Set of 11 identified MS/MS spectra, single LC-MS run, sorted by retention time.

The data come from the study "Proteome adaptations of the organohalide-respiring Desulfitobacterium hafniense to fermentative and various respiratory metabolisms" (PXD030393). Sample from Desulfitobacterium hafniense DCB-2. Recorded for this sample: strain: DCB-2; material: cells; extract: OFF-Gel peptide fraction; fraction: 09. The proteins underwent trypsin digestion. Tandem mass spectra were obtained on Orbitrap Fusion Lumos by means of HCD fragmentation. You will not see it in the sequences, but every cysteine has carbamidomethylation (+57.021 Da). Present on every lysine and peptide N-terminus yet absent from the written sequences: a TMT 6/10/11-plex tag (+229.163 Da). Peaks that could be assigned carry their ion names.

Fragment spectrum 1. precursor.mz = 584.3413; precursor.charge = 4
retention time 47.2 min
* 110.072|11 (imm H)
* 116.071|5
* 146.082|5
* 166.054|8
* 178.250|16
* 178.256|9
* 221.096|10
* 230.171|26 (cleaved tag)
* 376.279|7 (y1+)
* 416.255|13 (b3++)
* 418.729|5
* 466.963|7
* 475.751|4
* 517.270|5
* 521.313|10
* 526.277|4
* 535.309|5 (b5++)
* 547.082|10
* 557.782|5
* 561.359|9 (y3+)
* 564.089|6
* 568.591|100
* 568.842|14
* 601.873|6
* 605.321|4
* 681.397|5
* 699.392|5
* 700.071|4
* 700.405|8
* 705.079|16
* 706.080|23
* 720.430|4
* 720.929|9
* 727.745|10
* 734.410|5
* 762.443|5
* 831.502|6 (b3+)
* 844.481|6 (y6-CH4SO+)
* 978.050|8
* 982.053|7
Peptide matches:
* KEDTHKM(ox)AEANK [90%]
Chemical formula: C89[13C]16H176N22[15N]4O30S; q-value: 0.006; Protein's organism: Desulfitobacterium hafniense; Order not shown by the fragments: K1-D3, T4-H5, K6-E9, A10-N11

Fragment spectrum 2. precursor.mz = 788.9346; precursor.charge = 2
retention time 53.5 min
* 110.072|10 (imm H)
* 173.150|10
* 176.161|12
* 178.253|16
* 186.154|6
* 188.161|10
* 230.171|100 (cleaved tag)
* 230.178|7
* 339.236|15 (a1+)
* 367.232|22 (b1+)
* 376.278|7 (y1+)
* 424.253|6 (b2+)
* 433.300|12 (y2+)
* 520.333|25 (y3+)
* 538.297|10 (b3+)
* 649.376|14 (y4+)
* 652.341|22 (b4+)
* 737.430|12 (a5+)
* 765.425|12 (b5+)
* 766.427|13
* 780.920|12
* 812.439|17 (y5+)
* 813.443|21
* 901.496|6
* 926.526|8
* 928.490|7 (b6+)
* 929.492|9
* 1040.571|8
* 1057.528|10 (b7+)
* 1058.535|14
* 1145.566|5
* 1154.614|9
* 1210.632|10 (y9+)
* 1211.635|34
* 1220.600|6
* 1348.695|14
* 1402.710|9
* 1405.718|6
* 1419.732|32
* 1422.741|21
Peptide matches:
* HGNNLYESGK [99%]
Chemical formula: C63[13C]8H111N17[15N]2O21; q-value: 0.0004; Protein's organism: Desulfitobacterium hafniense; Order not shown by the fragments: none

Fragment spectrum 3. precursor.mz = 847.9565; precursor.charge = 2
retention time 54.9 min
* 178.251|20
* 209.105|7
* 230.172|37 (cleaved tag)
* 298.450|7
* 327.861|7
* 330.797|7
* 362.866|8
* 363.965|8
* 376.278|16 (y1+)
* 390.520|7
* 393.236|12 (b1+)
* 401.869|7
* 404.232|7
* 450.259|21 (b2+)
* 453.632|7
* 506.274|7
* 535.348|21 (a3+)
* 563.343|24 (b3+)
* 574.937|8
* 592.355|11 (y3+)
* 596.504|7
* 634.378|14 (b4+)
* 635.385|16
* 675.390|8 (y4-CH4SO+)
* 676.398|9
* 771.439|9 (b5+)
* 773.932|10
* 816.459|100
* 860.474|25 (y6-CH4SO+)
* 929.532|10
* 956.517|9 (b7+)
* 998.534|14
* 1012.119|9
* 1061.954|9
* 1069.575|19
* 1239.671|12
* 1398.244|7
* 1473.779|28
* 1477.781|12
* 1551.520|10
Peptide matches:
* YGIAHGQM(ox)SEK [99%]
Chemical formula: C68[13C]8H121N17[15N]2O22S; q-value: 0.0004; Protein's organism: Desulfitobacterium hafniense; Order not shown by the fragments: G6-Q7, S9-E10

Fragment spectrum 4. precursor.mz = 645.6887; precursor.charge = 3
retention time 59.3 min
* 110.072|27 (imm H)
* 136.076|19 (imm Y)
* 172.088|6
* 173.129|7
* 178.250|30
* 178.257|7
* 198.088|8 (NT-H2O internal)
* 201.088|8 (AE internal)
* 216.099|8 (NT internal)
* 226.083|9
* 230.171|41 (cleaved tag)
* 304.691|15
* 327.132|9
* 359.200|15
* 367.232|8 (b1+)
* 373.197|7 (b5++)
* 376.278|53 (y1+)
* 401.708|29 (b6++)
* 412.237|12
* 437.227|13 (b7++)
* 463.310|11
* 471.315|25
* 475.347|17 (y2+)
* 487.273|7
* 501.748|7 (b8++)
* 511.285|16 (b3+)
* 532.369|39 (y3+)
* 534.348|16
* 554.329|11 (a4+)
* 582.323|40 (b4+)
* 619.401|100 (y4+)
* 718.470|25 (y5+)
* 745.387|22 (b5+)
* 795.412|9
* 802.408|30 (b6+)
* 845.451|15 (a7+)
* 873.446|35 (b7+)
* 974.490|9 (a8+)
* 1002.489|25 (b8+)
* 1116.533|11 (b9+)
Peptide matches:
* HGSAYGAENTVSGVK [99%]
Chemical formula: C78[13C]8H137N21[15N]2O27; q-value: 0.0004; Protein's organism: Desulfitobacterium hafniense; Order not shown by the fragments: G2-S3

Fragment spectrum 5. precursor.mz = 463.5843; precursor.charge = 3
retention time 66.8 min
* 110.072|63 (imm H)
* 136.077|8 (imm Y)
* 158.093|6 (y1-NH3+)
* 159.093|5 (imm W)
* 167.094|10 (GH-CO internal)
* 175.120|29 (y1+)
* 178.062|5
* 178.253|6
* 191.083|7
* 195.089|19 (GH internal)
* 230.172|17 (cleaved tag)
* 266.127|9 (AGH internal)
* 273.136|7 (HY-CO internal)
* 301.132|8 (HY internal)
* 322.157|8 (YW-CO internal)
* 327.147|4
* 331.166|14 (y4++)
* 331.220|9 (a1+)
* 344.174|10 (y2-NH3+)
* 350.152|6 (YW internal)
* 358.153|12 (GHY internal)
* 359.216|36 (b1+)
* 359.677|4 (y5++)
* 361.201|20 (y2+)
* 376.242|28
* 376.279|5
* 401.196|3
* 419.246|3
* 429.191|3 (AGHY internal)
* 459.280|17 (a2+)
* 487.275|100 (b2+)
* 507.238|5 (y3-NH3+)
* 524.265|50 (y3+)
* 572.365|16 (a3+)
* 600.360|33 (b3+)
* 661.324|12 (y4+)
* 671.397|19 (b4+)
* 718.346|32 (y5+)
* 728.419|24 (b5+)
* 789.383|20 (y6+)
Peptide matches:
* EQLAGHYWR [99%]
Chemical formula: C61[13C]4H94N17[15N]O16; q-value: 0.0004; Protein's organism: Desulfitobacterium hafniense; Order not shown by the fragments: none

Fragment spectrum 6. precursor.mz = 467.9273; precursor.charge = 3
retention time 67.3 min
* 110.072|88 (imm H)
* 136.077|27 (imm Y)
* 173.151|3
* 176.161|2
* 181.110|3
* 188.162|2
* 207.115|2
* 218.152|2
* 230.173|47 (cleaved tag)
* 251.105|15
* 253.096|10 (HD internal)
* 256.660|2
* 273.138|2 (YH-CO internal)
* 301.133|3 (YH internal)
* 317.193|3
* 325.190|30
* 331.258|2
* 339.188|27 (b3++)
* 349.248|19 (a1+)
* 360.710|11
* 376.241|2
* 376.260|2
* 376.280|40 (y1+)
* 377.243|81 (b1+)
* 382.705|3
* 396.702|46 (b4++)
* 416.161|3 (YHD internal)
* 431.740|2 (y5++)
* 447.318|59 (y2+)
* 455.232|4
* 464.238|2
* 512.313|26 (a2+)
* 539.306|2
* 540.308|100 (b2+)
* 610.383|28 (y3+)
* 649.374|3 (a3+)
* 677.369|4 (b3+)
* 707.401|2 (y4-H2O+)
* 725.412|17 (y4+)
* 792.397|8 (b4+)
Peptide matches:
* FYHDYAK [99%]
Chemical formula: C62[13C]8H98N12[15N]2O16; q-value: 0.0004; Protein's organism: Desulfitobacterium hafniense; Order not shown by the fragments: none

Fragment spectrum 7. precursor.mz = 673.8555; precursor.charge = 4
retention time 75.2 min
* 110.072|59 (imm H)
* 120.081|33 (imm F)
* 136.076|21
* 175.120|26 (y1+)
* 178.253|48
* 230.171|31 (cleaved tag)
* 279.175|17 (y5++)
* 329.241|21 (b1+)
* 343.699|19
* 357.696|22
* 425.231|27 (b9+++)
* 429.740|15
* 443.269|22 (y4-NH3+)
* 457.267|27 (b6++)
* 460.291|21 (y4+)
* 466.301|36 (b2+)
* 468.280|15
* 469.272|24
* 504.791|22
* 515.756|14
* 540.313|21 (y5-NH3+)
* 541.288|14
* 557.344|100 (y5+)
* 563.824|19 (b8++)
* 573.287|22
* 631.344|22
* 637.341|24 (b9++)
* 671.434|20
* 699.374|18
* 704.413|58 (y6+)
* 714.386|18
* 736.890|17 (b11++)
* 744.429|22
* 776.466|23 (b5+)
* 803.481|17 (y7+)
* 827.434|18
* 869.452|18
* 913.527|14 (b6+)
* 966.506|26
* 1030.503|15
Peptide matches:
* VHPNVHVNM(ox)AQSTNDVFPTAIR [99%]
Chemical formula: C114[13C]4H187N34[15N]O35S; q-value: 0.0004; Protein's organism: Desulfitobacterium hafniense; Order not shown by the fragments: P3-V5, V7-N8, A10-Q11, S12-D15, T19-I21

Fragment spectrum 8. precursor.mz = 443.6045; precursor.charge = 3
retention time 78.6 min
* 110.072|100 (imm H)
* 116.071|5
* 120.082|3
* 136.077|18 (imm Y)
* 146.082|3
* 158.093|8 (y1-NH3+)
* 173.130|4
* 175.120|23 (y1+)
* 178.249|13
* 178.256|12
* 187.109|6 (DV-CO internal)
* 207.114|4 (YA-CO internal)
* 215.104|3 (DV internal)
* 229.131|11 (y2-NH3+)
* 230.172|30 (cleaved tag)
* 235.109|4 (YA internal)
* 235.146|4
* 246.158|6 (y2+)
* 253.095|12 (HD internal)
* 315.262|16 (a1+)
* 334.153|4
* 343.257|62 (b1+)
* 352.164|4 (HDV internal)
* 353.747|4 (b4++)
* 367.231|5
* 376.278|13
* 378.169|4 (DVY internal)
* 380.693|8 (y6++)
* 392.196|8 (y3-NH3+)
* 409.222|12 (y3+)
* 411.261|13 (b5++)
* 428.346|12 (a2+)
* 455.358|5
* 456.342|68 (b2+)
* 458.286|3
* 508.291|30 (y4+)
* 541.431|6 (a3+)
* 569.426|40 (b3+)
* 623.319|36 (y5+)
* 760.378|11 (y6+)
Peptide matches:
* LIIHDVYAR [99%]
Chemical formula: C59[13C]4H102N15[15N]O15; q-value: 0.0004; Protein's organism: Desulfitobacterium hafniense; Order not shown by the fragments: none

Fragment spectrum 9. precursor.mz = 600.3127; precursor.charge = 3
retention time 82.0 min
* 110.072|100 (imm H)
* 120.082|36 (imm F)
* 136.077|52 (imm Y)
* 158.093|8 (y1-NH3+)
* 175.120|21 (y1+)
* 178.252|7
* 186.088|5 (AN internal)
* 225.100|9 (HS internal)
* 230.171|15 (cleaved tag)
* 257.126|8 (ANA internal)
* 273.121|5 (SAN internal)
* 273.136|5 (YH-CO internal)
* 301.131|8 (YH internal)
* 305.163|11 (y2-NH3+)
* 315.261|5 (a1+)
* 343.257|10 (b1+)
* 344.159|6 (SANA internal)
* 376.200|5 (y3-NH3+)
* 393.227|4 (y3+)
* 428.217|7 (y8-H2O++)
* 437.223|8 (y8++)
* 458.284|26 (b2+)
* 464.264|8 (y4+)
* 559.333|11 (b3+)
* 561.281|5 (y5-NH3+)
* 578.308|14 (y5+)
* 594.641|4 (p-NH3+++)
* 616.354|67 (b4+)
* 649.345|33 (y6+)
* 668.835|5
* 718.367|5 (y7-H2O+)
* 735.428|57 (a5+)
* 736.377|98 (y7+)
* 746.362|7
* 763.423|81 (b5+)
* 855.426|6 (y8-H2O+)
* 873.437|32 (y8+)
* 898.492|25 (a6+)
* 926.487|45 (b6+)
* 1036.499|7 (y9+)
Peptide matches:
* LDTGFYHSANAAFR [99%]
Chemical formula: C79[13C]4H120N21[15N]O23; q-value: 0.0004; Protein's organism: Desulfitobacterium hafniense; Order not shown by the fragments: A12-F13

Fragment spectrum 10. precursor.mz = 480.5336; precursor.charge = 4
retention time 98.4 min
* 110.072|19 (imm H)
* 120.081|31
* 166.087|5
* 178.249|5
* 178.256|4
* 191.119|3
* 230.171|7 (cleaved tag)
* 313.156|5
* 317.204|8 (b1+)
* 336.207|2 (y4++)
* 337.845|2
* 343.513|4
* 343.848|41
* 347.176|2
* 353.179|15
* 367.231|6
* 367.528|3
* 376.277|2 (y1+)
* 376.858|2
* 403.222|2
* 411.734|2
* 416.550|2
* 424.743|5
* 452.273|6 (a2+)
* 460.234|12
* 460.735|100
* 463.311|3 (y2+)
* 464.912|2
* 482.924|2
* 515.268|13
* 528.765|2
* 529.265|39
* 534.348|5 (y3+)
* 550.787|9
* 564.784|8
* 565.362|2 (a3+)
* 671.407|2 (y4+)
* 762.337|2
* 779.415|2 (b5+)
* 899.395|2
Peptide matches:
* SYLEGALTALHASK [90%]
Chemical formula: C81[13C]8H145N19[15N]2O25; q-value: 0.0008; Protein's organism: Desulfitobacterium hafniense; Order not shown by the fragments: Y2-G5, A6-L10

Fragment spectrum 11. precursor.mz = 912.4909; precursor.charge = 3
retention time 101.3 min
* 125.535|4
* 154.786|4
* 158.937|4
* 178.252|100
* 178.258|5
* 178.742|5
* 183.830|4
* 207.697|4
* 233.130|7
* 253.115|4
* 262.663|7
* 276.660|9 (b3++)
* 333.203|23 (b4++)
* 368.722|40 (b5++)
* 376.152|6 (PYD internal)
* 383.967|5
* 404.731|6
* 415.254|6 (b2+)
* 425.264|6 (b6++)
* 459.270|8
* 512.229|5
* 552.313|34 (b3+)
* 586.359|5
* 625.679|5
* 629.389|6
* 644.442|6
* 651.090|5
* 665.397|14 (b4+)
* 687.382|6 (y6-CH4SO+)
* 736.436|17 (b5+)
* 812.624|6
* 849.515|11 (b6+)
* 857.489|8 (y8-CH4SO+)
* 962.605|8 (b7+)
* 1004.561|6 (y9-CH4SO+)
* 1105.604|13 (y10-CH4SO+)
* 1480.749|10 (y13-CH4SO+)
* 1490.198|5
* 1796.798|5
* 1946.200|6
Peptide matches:
* ANHLAIIQTPYDTFAVTTM(ox)INR [90%]
Chemical formula: C119[13C]4H196N31[15N]O36S; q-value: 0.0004; Protein's organism: Desulfitobacterium hafniense; Order not shown by the fragments: A1-N2, Q8-R22